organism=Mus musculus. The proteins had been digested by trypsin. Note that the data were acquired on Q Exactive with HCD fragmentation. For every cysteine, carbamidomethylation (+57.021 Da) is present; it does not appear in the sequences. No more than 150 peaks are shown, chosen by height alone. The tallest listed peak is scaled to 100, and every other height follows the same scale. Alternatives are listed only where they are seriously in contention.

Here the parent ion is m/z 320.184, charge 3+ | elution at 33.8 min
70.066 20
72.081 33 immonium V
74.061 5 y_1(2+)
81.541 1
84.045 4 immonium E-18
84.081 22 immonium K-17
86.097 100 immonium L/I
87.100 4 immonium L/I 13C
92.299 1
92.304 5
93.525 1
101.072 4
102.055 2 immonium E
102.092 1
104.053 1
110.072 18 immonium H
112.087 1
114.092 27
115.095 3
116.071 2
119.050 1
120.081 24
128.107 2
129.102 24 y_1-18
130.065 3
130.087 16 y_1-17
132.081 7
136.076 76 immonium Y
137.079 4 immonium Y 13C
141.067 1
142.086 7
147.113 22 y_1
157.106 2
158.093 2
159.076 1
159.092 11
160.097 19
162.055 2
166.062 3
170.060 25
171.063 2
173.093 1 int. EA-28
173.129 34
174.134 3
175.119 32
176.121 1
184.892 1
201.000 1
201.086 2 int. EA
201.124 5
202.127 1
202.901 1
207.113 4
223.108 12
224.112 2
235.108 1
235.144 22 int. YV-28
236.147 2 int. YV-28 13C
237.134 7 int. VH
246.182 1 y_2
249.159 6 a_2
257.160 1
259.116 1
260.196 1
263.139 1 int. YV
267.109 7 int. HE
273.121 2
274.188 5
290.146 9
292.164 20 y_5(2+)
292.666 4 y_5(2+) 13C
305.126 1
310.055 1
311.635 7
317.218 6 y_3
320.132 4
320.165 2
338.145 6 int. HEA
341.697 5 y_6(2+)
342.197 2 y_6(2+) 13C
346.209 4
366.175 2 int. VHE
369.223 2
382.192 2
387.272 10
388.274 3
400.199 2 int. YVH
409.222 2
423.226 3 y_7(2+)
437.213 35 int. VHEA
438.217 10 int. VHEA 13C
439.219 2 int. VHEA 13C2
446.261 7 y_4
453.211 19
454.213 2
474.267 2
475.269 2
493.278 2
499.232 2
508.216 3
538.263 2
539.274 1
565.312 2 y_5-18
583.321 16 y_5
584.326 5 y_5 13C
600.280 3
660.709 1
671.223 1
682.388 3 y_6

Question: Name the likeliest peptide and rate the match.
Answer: LYVHEAVK (99%)

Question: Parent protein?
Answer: Plectin (Plec, Q9QXS1), residues 3551 to 3558.

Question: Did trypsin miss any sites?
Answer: No site was missed.